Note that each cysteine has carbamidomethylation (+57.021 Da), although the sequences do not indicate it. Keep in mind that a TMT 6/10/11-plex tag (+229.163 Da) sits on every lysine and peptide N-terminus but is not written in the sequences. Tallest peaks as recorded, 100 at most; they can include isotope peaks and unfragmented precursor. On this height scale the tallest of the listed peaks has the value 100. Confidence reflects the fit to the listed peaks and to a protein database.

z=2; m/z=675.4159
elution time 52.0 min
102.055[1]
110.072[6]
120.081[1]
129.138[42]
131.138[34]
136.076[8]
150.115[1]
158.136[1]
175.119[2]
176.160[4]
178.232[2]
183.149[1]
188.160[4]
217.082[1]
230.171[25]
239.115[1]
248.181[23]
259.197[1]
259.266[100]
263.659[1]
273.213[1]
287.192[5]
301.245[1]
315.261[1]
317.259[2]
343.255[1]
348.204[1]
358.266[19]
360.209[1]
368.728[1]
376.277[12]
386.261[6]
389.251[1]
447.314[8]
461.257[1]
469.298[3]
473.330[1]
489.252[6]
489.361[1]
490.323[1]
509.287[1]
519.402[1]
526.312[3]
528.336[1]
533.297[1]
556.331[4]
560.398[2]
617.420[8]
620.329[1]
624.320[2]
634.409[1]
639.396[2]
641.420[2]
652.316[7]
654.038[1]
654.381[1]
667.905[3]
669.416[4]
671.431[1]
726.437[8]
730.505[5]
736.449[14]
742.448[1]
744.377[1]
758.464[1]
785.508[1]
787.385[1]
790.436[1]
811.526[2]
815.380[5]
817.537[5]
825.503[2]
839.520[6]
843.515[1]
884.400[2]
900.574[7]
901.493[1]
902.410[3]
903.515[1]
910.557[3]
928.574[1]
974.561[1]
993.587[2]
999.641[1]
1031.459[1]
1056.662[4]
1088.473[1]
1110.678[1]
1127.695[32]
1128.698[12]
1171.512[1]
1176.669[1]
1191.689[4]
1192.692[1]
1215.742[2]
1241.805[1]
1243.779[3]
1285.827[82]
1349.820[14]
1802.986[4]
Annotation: y1 +K (376.277), y2 +A (447.314), y3 +I (560.398), y4 +G (617.420), y5 +L (730.505), y6 +S (817.537), b1 +G (287.192), b2 +V (386.261), b3 +M(ox) (533.297), b4 +S (620.329), b6 +LG (790.436), b7 +I (903.515), b8 +A (974.561), y7-CH4SO (900.574), y8-CH4SO (999.641), b3-CH4SO (469.298), b4-CH4SO (556.331), b5-CH4SO (669.416), b6-CH4SO (726.437), b7-CH4SO (839.520), b8-CH4SO (910.557), a1 (259.197), a2 (358.266), precursor (1349.820), intact tag (230.171), reporter ion (129.138), reporter ion (131.138)
Top candidate: GVM(ox)SLGIAK
Match confidence: 90%
Modified residues: oxidation on M3 | Mass error: +1.4 ppm | Measured neutral mass: 1348.817 Da | Order not shown by the fragments: none

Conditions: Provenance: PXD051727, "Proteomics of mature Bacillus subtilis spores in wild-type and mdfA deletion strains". Sample organism: Bacillus subtilis PY79. Recorded for this sample: strain: PY79; material: mature spores; extract: high pH reversed-phase peptide fraction; fraction: 6. Peptides were produced with trypsin as the protease. These spectra were measured on Orbitrap Fusion.